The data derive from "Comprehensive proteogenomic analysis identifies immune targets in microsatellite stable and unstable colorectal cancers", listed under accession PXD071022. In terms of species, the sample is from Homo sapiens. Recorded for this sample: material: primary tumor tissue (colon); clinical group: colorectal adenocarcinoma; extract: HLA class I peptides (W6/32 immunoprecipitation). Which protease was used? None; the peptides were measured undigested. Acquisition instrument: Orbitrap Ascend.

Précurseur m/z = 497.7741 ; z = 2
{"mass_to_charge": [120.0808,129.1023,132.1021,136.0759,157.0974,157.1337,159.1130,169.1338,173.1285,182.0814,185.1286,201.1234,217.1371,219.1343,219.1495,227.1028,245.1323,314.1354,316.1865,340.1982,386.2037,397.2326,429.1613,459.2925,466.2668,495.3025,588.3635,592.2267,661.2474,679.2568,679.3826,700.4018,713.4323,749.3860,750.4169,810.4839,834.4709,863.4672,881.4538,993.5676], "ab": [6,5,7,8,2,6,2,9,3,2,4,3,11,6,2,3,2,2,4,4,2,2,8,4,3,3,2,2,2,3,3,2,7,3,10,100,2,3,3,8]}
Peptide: IMANVTKAF
Reliability: near certain
Chemical formula: C45H75N11O12S
Calculated mass: 993.5317 Da
Precursor mass error: +1.9 ppm
Intensity explained: 16%
Bond coverage: 4 of 8
Source protein: Fer-1-like protein 6 (FER1L6, Q2WGJ9)
Location: 262-270
Species: Homo sapiens
Precursor neutral mass: 993.534 Da
Order not fixed by the main ion series: N4-V5, T6-F9
Peaks accounted for:
  217.1371 a2
  750.4169 y7
  120.0808 imm(F)
  340.1982 y6 2+
  466.2668 y4
  881.4538 y8
  679.3826 y6
  245.1323 b2